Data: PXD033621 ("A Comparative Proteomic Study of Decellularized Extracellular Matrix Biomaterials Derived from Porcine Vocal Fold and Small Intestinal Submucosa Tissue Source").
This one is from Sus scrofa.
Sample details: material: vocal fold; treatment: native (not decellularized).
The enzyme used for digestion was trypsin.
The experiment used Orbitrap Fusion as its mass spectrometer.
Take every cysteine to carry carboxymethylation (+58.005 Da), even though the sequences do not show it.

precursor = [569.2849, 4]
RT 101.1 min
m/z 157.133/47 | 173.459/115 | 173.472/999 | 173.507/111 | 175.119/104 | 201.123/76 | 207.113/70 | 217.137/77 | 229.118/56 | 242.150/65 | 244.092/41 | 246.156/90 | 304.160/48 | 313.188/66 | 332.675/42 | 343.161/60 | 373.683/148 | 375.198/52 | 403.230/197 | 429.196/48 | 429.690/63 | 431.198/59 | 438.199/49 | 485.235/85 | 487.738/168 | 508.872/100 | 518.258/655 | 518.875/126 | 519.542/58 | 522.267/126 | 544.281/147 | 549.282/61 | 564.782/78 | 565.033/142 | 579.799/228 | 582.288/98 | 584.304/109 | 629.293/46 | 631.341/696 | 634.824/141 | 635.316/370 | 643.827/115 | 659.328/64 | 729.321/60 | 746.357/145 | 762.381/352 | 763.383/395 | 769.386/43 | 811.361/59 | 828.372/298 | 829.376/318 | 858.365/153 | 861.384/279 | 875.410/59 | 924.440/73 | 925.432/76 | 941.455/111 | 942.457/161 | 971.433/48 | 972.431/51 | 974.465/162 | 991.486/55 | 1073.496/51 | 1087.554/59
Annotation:
- y1, 175.119
- y2, 246.156
- int(LQA), 313.188
- b6^2, 373.683
- y3, 375.198
- b7-H2O^2, 429.196
- b7-NH3^2, 429.690
- y7^2, 431.198
- b7^2, 438.199
- y8^2, 487.738
- y4, 522.267
- y9^2, 544.281
- parent-H2O^4, 564.782
- parent-NH3^4, 565.033
- y10^2, 579.799
- b5-NH3, 582.288
- y11-H2O^2, 634.824
- y16^3, 635.316
- y11^2, 643.827
- y5, 659.328
- b6-NH3, 729.321
- b6, 746.357
- b7-NH3, 858.365
- y7, 861.384
- b16-H2O^2, 941.455
- y8, 974.465
- y9, 1087.554
Peptide call: QNKDLM[Oxidation]ELQALIDSHFEAR - 0.99
Modifications: oxidation on M6
Theoretical neutral mass: 2273.1110 Da
Intensity explained: 36%
Bonds covered: 13 of 18
From protein: Troponin T, fast skeletal muscle (TNNT3, Q75NG9)
Protein positions: 77-95